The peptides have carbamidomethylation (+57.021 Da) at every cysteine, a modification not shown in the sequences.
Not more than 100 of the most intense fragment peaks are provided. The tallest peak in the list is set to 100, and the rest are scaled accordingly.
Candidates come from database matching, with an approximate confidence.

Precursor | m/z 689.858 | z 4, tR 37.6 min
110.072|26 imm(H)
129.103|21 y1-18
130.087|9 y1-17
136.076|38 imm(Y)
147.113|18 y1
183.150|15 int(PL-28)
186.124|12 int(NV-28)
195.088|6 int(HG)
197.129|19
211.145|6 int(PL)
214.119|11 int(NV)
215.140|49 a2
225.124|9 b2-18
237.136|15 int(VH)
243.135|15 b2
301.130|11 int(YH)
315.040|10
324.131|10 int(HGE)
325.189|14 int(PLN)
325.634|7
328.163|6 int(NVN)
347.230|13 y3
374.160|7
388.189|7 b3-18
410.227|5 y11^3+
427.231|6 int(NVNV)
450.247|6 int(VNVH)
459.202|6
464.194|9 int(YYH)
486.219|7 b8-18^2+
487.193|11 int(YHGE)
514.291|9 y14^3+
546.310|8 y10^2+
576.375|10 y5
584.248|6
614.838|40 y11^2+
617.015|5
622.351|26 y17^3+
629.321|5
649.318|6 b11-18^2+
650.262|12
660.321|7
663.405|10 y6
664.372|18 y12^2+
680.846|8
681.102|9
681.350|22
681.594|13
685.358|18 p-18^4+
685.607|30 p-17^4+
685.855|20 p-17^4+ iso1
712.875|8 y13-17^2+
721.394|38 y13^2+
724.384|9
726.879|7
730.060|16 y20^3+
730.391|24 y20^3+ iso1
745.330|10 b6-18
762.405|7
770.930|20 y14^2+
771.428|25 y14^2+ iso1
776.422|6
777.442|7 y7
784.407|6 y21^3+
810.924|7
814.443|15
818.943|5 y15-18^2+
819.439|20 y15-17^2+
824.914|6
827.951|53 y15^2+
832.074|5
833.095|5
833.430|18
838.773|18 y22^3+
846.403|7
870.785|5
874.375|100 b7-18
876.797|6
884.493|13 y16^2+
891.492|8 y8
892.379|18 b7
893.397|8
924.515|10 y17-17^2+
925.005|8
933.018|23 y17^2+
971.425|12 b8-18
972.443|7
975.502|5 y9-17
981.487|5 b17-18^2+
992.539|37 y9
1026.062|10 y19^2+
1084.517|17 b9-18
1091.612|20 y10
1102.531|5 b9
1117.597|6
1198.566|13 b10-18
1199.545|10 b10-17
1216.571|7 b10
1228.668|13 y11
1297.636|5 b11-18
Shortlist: {"ELYYHGEPLNVNVHVTNNSTKTVK": "confident, 99%"}
Modifications: none | Species: Homo sapiens | Measured neutral mass: 2755.403 Da

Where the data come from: This sample is of Homo sapiens origin. Protease: trypsin. Acquired with HCD fragmentation.